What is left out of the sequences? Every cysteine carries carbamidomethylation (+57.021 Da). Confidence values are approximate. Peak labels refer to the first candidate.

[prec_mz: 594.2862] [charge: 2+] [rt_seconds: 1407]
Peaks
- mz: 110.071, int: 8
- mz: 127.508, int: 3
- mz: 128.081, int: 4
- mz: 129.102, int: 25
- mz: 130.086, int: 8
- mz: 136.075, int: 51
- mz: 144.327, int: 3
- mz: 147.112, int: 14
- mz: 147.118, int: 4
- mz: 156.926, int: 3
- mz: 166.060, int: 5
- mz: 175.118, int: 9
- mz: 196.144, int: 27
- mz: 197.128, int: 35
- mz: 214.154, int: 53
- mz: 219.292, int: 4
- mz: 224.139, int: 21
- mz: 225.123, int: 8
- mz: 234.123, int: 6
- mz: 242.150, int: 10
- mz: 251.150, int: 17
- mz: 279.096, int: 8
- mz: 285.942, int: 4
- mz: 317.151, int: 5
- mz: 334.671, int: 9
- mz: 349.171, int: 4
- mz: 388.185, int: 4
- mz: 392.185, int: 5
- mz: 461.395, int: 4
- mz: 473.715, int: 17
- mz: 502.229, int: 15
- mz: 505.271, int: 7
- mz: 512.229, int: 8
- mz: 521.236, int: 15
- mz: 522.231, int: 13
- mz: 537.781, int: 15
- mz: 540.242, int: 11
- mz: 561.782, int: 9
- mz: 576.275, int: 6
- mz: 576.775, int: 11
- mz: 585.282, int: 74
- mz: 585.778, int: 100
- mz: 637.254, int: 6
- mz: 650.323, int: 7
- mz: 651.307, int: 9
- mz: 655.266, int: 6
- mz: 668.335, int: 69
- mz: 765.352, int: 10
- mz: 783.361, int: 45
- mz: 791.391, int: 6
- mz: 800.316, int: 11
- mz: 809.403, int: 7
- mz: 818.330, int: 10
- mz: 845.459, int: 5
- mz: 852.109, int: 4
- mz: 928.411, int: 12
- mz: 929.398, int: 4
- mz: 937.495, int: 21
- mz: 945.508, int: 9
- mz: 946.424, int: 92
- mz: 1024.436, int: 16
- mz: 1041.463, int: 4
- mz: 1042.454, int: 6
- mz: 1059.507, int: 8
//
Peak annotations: 129.102 -> y1-18 | 130.086 -> y1-17 | 136.075 -> immonium Y | 147.112 -> y1 | 214.154 -> a2 | 224.139 -> b2-18 | 225.123 -> b2-17 | 242.150 -> b2 | 279.096 -> YD internal | 334.671 -> y5^2 | 349.171 -> y3 | 388.185 -> b3-17 | 392.185 -> y6^2 | 473.715 -> y7^2 | 502.229 -> b4-18 | 505.271 -> y4 | 512.229 -> b8-18^2 | 521.236 -> b8^2 | 522.231 -> DYRS internal | 585.282 -> parent-18^2 | 585.778 -> parent-17^2 | 650.323 -> y5-18 | 651.307 -> y5-17 | 668.335 -> y5 | 765.352 -> y6-18 | 783.361 -> y6 | 928.411 -> y7-18 | 929.398 -> y7-17 | 946.424 -> y7 | 1024.436 -> b8-17 | 1041.463 -> b8 | 1059.507 -> y8
ID: QLYDYRSDK
Confidence in the match: very strong
PTMs: none | Chemical formula: C52H78N14O18 | Calculated mass: 1186.5619 Da | Intensity explained: 72% | Bond coverage: 7 of 8 | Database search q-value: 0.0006 | Protein's organism: Flavobacterium johnsoniae | Order not shown by the fragments: S7-D8

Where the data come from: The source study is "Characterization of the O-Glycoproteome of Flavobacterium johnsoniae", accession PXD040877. The sample derives from Flavobacterium johnsoniae UW101. Experimental condition: strain: UW101; extract: SDS-PAGE gel bands, trypsin digest. Cleaved with trypsin. Spectra from Orbitrap Fusion Lumos.